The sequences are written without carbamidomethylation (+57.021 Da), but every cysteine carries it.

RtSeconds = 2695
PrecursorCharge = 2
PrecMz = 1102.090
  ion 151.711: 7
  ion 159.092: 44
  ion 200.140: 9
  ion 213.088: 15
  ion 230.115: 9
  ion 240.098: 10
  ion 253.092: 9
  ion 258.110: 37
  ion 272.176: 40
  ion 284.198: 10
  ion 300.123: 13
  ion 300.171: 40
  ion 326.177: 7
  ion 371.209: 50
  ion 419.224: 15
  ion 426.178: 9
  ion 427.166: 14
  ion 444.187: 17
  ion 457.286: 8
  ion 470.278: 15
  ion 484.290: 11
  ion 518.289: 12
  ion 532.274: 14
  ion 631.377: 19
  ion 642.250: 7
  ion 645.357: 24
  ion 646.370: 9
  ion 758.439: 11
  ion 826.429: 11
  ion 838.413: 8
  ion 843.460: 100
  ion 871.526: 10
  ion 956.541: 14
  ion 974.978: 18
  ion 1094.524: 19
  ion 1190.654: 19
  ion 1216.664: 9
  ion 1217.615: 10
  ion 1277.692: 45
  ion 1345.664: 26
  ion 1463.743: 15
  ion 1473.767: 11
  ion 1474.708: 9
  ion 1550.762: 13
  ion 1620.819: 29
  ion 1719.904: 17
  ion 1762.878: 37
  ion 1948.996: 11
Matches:
* WIALVFQEDTEILLQEQK 0.99
Elemental formula: C102H159N23O31
Calculated monoisotopic mass: 2202.1572 Da
Bond coverage: 11 of 17
Annotation: 532.274 y4 | 645.357 y5 | 758.439 y6 | 871.526 y7 | 1216.664 y10 | 1345.664 y11 | 1473.767 y12 | 1620.819 y13 | 1719.904 y14 | 300.171 b2 | 371.209 b3 | 484.290 b4 | 272.176 a2 | 284.198 int(ALV) | 159.092 imm(W)

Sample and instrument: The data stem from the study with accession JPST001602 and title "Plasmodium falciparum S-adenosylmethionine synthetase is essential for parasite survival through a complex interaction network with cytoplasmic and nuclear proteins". Recorded for this sample: organism: Plasmodium falciparum; strain: NF54; extract: streptavidin pull-down of biotinylated proteins; method: nanoLC-MS/MS Orbitrap Exploris 480 DDA positive mode. Protein digestion was performed with trypsin. Method used for fragmentation: HCD.